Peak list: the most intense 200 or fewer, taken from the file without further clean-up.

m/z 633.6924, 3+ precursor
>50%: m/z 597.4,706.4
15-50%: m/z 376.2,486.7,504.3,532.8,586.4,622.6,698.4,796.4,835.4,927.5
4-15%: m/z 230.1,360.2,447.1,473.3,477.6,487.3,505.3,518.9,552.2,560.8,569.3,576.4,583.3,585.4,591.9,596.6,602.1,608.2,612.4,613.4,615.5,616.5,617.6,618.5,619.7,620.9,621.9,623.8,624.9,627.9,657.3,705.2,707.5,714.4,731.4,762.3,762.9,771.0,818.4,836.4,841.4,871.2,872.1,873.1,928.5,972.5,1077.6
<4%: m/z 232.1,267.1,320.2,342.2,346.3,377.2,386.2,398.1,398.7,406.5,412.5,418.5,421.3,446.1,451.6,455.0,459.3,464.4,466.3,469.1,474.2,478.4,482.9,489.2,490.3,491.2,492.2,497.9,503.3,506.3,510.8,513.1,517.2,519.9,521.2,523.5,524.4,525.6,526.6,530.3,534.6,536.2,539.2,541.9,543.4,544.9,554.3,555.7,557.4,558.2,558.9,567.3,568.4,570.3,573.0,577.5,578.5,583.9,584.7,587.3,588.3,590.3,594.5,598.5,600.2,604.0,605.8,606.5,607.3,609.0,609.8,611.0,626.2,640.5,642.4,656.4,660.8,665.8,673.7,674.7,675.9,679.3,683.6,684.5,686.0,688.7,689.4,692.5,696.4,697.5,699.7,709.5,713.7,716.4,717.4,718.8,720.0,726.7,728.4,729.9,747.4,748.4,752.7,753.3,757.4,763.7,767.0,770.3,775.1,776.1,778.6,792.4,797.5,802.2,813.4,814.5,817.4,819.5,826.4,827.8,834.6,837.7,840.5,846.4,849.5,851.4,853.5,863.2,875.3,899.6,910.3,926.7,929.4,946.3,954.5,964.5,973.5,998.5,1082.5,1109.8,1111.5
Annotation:
y1 +K[TMT6plex]	376.2
y2 +Q	504.3
y4 +AM	706.4
y5 +E	835.4
y6 +H	972.5
y6 2+	486.7
y7 2+ +M	552.2
b3 +[TMT6plex]-GVS	473.3
b4 +I	586.4
b6 +PL	796.4
b7 +M	927.5
b8 2+ +H	532.8
b9 2+ +E	597.4
b11 2+ +AM	698.4
b12 2+ +Q	762.3
y5-NH3	818.4
precursor-H2O 3+	627.9
y1 13C	377.2
b3 13C	474.2
y2 13C	505.3
b4 13C	587.3
y4 13C	707.5
b6 13C	797.5
y5-NH3 13C	819.5
y5 13C	836.4
b7 13C	928.5
y6 13C	973.5
Peptide candidates:
- [TMT6plex]-GVSIPLMHEAMQK[TMT6plex] [high, 99%]
Modifications: a TMT 6/10/11-plex tag on the N-terminus and a TMT 6/10/11-plex tag on K13; Molecular formula: C78[13C]8H145N19[15N]2O22S2; Monoisotopic mass: 1898.0524 Da; Explained intensity: 47%

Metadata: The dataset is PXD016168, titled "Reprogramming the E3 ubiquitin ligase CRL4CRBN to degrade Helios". Material from Homo sapiens was analysed. Experimental condition: run type: fraction series; strain: Jurkat; material: cells; health: T-cell acute lymphoblastic leukemia cell line; time: 4 hours; tmt channels: vehicle (DMSO) x3, ALV1 1 µM, ALV2 1 µM; fraction: 4. Cleavage enzyme: trypsin. Fragmentation by CID; spectra measured on Orbitrap Fusion Lumos. The fragment scans are low resolution (about ±0.5 m/z).